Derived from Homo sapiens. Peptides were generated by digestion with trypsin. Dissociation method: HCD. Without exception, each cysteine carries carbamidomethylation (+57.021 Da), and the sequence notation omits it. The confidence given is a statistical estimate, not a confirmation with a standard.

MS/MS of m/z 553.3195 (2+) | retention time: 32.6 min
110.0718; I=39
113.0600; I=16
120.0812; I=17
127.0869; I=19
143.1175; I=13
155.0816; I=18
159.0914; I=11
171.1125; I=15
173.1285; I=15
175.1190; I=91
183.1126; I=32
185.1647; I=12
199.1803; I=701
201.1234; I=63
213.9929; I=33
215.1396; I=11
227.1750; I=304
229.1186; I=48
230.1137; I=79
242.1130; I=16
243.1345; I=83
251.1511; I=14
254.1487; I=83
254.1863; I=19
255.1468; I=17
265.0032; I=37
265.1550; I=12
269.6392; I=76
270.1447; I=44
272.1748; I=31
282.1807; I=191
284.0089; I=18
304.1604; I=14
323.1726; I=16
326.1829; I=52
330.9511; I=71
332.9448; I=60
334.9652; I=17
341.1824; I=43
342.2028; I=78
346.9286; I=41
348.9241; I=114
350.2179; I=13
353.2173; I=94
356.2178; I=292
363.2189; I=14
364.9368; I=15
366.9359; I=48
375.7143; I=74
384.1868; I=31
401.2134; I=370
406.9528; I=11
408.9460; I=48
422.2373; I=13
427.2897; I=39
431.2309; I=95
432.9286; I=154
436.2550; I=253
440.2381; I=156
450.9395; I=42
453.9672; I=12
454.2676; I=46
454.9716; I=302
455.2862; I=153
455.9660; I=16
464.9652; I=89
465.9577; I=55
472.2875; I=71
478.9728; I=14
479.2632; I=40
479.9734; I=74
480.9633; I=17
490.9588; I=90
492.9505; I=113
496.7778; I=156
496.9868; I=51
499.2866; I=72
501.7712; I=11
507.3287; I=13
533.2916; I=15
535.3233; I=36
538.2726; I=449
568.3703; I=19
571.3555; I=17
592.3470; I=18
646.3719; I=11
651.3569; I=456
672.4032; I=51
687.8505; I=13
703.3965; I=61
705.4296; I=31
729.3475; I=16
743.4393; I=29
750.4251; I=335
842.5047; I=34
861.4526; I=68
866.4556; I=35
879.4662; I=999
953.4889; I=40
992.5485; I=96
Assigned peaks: 110.0718 [immonium H]; 175.1190 [y(1)]; 199.1803 [a(2)]; 201.1234 [internal EV-CO]; 215.1396 [internal IE-CO]; 227.1750 [b(2)]; 229.1186 [internal EV]; 243.1345 [internal IE]; 251.1511 [internal IH]; 269.6392 [y(4)^2+]; 304.1604 [y(2)]; 326.1829 [y(5)^2+]; 342.2028 [internal IEV]; 350.2179 [internal VIH]; 353.2173 [b(6)^2+]; 356.2178 [b(3)]; 375.7143 [y(6)^2+]; 384.1868 [y(3)-NH3]; 401.2134 [y(3)]; 427.2897 [a(4)]; 431.2309 [y(7)-H2O^2+]; 440.2381 [y(7)^2+]; 455.2862 [b(4)]; 479.2632 [internal EVIH]; 496.7778 [y(8)^2+]; 538.2726 [y(4)]; 568.3703 [b(5)]; 651.3569 [y(5)]; 705.4296 [b(6)]; 750.4251 [y(6)]; 861.4526 [y(7)-H2O]; 879.4662 [y(7)]; 992.5485 [y(8)]
Proposed peptides: {"IIEVIHPER": "99%"}
Modified residues: none | Formula: C50H84N14O14 | Calculated mass: 1104.6291 Da | Mass error: -4.2 ppm | Share of listed intensity explained: 64% | Bonds covered: 8 of 8 | Source protein: Lebercilin-like protein (LCA5L, O95447) | Measured neutral mass: 1104.624 Da